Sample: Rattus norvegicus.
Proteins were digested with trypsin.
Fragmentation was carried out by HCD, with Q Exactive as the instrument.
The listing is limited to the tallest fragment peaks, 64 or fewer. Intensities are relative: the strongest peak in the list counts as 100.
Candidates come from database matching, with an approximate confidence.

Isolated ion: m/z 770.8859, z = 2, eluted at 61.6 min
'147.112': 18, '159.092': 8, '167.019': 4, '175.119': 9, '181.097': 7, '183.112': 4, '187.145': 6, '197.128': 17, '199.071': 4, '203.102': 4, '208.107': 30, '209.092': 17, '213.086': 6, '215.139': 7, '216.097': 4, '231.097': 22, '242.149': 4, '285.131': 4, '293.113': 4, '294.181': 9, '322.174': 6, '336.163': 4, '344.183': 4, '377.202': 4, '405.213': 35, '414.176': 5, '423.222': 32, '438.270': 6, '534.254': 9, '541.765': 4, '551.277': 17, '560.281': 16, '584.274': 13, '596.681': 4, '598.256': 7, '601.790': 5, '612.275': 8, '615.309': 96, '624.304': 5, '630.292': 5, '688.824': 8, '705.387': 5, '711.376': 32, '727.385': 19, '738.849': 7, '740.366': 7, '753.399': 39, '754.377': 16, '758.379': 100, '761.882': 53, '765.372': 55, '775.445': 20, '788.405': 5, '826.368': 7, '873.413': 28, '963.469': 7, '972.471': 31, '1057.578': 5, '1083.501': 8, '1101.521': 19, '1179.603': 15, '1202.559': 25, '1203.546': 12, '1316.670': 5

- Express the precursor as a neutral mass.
  M = (m/z − 1.00728) × 2 = 1539.757 Da.

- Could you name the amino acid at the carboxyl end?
  K, that is, lysine.

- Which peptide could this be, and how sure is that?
  QPITEVDPTHFEK [98%]

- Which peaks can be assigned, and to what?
  y1 at 147.11, int IT-CO at 187.15, int IT-H2O at 197.13, int TE-CO at 203.10, b2-H2O at 208.11, b2-NH3 at 209.09, int DP at 213.09, int IT at 215.14, int TE at 231.10, b3-NH3 at 322.17, int PTH at 336.16, int ITE at 344.18, y3-H2O at 405.21, int HFE at 414.18, y3 at 423.22, b5-H2O at 551.28, y4 at 560.28, y10^2 at 601.79, int PTHFE at 612.28, b11-H2O^2 at 624.30, b12-H2O^2 at 688.82, y6-H2O at 740.37, y6 at 758.38, prec-H2O^2 at 761.88, b7-H2O at 765.37, y7 at 873.41, b9-H2O at 963.47, y8 at 972.47, y9-H2O at 1083.50, y9 at 1101.52, y10 at 1202.56

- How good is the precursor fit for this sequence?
  With a calculated m/z of 770.8857, the error comes to +0.2 ppm.

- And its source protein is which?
  Tyrosine-protein kinase (Jak1, A6JRN2), residues 859 to 871.